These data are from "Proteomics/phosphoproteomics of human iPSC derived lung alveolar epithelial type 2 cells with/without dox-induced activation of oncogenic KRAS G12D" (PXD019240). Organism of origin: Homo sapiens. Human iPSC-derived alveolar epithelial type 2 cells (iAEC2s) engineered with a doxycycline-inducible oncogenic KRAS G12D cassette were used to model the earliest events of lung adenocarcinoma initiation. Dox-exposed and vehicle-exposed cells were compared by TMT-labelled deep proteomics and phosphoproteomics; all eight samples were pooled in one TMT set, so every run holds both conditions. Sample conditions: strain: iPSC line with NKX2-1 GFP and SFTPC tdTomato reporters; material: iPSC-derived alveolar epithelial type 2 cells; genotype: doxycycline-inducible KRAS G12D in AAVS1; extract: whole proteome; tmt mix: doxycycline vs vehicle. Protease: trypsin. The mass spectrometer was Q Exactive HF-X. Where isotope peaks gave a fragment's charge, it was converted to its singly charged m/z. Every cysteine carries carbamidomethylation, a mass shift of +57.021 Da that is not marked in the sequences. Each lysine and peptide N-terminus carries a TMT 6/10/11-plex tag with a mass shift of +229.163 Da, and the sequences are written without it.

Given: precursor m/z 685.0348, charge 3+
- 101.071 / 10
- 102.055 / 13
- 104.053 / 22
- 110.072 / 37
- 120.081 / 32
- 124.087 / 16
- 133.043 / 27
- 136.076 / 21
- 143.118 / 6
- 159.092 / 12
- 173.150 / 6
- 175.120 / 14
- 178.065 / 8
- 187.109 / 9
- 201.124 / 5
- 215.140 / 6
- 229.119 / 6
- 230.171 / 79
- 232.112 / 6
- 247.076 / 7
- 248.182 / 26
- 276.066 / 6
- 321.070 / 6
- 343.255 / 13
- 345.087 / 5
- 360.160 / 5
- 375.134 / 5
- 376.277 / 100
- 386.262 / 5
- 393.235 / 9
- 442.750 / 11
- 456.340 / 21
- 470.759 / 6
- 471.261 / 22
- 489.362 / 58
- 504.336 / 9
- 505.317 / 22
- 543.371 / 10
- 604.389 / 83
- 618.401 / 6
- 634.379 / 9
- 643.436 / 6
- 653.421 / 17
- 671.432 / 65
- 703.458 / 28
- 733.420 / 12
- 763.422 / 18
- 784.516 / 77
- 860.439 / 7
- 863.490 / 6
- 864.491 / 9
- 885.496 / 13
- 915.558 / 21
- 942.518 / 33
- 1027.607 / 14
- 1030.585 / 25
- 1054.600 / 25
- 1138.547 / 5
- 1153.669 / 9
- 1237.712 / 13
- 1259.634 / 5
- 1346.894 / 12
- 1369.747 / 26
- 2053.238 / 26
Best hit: LISQLMDCCVDIK
Confidence: 99%
Elemental formula: C82[13C]8H155N19[15N]2O26S3
Calculated mass: 2052.0823 Da
Error: +0.1 ppm
Explained intensity: 57%
Cleavages seen: 12 of 12
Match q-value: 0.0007
Observed mass: 2052.083 Da
Residues whose order the peaks leave open: none
Ions assigned: 101.07 = imm(Q), 104.05 = imm(M), 133.04 = imm(C(cam)), 201.12 = int IS, 229.12 = int DI, 230.17 = whole tag, 247.08 = int MD, 276.07 = int DC, 321.07 = int CC, 343.26 = b1, 360.16 = int LMD, 375.13 = int CVD, 376.28 = y1, 456.34 = b2, 489.36 = y2, 543.37 = b3, 604.39 = y3, 643.44 = a4, 653.42 = b4-H2O, 671.43 = b4, 703.46 = y4, 784.52 = b5, 863.49 = y5, 915.56 = b6, 1030.59 = b7, 1138.55 = y7